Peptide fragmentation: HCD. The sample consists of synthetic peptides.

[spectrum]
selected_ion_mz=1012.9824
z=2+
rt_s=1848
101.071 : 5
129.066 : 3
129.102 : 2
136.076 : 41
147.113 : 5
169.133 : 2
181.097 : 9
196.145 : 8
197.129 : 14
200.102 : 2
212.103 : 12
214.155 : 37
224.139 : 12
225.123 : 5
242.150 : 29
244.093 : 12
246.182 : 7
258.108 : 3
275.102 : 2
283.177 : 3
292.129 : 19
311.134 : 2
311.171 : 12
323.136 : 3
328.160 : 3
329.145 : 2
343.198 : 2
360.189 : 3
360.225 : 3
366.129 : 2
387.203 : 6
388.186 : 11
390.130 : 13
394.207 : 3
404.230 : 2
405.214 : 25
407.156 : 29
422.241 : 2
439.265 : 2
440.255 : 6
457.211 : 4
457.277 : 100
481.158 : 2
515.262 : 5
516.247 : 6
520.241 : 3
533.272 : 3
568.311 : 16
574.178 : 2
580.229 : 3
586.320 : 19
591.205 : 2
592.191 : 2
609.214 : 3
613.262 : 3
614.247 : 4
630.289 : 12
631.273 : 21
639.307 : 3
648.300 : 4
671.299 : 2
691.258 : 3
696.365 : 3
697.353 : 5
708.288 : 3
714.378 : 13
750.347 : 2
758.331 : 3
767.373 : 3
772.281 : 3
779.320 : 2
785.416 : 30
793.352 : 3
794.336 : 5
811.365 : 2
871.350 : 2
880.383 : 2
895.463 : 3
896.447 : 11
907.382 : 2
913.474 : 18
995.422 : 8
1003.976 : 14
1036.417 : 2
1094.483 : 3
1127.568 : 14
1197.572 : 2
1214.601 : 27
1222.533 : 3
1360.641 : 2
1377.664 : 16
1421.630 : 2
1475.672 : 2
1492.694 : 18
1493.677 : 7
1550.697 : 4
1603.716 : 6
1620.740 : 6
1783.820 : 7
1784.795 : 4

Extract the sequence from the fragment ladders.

With m/z 1012.9824 and charge 2+, the precursor has a neutral mass of 2023.950 Da.

y-ion ladder, read starting at the C-terminus, from H2O plus a proton (19.018):
y1 147.113: +128.095 = K
y2 246.182: +99.069 = V
y3 360.225: +114.043 = N
y4 457.277: +97.052 = P
y5 586.320: +129.043 = E
y6 714.378: +128.058 = Q
y7 785.416: +71.038 = A
y8 913.474: +128.058 = Q
y10 1127.568: +214.094 = a gap, perhaps D + V
y11 1214.601: +87.033 = S
y12 1377.664: +163.063 = Y
y13 1492.694: +115.030 = D
y14 1620.740: +128.046 = Q
y15 1783.820: +163.080 = Y
Going from the last y ion to the whole peptide (MH+): 241.14 = a gap, perhaps L/I + Q

b ladder, starting at 1.007 for a proton, read from the N-terminus:
b2 242.150: +241.143 = a gap, perhaps L/I + Q
b3 405.214: +163.064 = Y
b4 533.272: +128.058 = Q
b5 648.300: +115.028 = D
b6 811.365: +163.065 = Y

What the steps support is [gap 241.143]YQDYS[gap 214.094]QAQEPNVK; they leave the rest open.

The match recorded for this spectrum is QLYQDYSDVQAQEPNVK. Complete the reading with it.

- QL: calculated 241.143, observed 241.143
- DV: calculated 214.095, observed 214.094
The whole peptide comes to 2023.949 Da, against 2023.950 measured.

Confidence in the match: 99%
Peak labels:
a1: 101.071
y1-H2O: 129.102
Y immonium: 136.076
y1: 147.113
internal QA: 200.102
internal PN: 212.103
a2: 214.155
b2-H2O: 224.139
b2-NH3: 225.123
b2: 242.150
internal QD: 244.093
y2: 246.182
internal QE: 258.108
internal YQ: 292.129
internal AQE-H2O: 311.134
internal PNV: 311.171
internal QAQ: 328.160
internal AQE: 329.145
y3-NH3: 343.198
y3: 360.225
internal DYS: 366.129
b3-H2O: 387.203
b3-NH3: 388.186
b3: 405.214
internal YQD: 407.156
y4-H2O: 439.265
y4-NH3: 440.255
y4: 457.277
internal DYSD: 481.158
b4-H2O: 515.262
b4-NH3: 516.247
internal LYQD: 520.241
b4: 533.272
y5-H2O: 568.311
y5: 586.320
b5-H2O: 630.289
b5-NH3: 631.273
b5: 648.300
y6-H2O: 696.365
y6-NH3: 697.353
y6: 714.378
y7: 785.416
b6-H2O: 793.352
b6-NH3: 794.336
b6: 811.365
b7-H2O: 880.383
y8-H2O: 895.463
y8-NH3: 896.447
y8: 913.474
p-H2O++: 1003.976
b9-H2O: 1094.483
y10: 1127.568
y11-NH3: 1197.572
y11: 1214.601
b10-H2O: 1222.533
y12-NH3: 1360.641
y12: 1377.664
b12-H2O: 1421.630
y13-NH3: 1475.672
y13: 1492.694
y14-NH3: 1603.716
y14: 1620.740
y15: 1783.820